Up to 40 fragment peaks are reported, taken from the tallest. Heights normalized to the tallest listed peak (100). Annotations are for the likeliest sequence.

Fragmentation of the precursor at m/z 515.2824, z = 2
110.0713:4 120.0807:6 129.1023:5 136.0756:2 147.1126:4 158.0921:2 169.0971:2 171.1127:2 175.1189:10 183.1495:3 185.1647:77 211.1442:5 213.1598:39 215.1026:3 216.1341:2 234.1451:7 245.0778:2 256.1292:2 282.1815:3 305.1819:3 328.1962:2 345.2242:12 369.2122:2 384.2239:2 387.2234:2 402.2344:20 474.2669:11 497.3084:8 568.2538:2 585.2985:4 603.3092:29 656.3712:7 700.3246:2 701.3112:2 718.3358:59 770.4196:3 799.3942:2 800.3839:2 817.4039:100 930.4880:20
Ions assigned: y1 at 175.12; y3 at 345.22; y4 at 474.27; y5 at 603.31; y6 at 718.34; y7 at 817.40; y8 at 930.49; b2 at 213.16; y1-NH3 at 158.09; y3-NH3 at 328.20; y5-H2O at 585.30; y6-H2O at 700.32; y6-NH3 at 701.31; y7-H2O at 799.39; y7-NH3 at 800.38; a2 at 185.16; int(GL) at 171.11; int(VD) at 215.10; int(DE) at 245.08
Peptide call: VLVDEEGLR
Estimated confidence: confident
Elemental formula: C44H76N12O16
Calculated mass: 1028.5502 Da
Cleavages seen: 7 of 8
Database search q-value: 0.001
Residues whose order the peaks leave open: G7-L8

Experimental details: enzyme=trypsin. The instrument was Orbitrap Exploris 480, and the fragmentation method was HCD.